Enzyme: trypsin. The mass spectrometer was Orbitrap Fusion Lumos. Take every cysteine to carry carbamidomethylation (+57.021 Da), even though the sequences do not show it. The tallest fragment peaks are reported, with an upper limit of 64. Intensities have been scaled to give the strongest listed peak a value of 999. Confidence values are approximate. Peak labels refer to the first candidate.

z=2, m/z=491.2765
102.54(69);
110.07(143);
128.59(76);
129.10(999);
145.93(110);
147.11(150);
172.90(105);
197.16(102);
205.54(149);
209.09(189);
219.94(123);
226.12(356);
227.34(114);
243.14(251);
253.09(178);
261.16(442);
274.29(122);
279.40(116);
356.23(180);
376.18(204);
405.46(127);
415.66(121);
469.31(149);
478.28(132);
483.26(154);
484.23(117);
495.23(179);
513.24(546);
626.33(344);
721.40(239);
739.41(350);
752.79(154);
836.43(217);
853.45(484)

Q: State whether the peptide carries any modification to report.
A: No modification to report.

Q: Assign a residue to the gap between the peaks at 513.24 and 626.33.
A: gap=113.09; residue=leucine or isoleucine (L/I); residue mass=113.08

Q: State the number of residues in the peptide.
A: It has 8 residues.

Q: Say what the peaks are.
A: 147.11: y1 +K, 261.16: y2 +N, 376.18: y3 +D, 513.24: y4 +H, 626.33: y5 +I, 739.41: y6 +I, 853.45: y7 +N, 243.14: b2 +KN, 356.23: b3 +I, 469.31: b4 +I, 721.40: b6 +HD, 129.10: y1-H2O, 495.23: y4-H2O, 836.43: y7-NH3, 226.12: b2-NH3, 253.09: int(HD), 478.28: int(NIIH), 110.07: Imm-H

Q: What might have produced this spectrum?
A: KNIIHDNK
How sure: 0.99
Other possibilities: none found